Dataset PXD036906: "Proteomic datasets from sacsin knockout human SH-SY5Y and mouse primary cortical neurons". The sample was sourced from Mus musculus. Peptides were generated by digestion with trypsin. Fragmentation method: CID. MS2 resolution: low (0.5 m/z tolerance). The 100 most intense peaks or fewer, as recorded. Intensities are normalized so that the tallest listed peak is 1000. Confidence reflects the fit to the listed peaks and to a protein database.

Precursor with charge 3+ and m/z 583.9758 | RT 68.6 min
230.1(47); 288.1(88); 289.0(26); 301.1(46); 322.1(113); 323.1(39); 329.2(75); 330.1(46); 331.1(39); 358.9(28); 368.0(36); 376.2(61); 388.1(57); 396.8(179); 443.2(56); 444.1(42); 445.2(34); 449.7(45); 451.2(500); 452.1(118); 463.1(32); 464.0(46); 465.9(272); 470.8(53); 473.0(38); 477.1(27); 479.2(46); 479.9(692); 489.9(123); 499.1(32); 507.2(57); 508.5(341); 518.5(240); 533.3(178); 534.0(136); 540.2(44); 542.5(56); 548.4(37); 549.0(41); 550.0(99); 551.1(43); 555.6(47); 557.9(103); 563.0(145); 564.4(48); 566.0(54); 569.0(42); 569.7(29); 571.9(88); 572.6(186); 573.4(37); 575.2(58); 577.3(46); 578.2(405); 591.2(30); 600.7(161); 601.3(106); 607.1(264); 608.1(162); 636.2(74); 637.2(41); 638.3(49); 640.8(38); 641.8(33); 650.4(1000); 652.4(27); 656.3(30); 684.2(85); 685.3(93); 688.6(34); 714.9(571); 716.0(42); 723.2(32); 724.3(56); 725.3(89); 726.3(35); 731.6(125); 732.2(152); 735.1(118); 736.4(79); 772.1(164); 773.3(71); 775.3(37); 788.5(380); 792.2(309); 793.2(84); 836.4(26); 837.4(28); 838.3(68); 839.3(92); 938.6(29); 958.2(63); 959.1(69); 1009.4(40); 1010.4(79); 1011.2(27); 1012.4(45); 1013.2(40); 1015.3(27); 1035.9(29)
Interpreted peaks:
m/z 288.1: y2 +IR
m/z 451.2: y3 +Y
m/z 550.0: y4 +V
m/z 607.1: y5 +G
m/z 735.1: y6 +Q
m/z 792.2: y7 +G
m/z 396.8: y7^2
m/z 489.9: y8^2 +W
m/z 518.5: y9^2 +G
m/z 473.0: b2 +[+229.1629]-NE
m/z 772.1: b5 +LEG
m/z 958.2: b6 +W
m/z 479.9: b6^2
m/z 1015.3: b7 +G
m/z 508.5: b7^2
m/z 572.6: b8^2 +Q
m/z 600.7: b9^2 +G
m/z 650.4: b10^2 +V
m/z 732.2: b11^2 +Y
m/z 788.5: b12^2 +I
m/z 578.2: prec-H2O^3
m/z 452.1: y3 iso1
m/z 551.1: y4 iso1
m/z 773.3: b5 iso1
m/z 793.2: y7 iso1
Putative peptide: [+229.1629]-NELEGWGQGVYIR (99%)
Mods: a TMT 6/10/11-plex tag on the N-terminus
Calculated monoisotopic mass: 1748.9049 Da
Bonds covered: 10 of 12
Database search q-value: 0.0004
Taxon: Mus musculus
Neutral mass: 1748.906 Da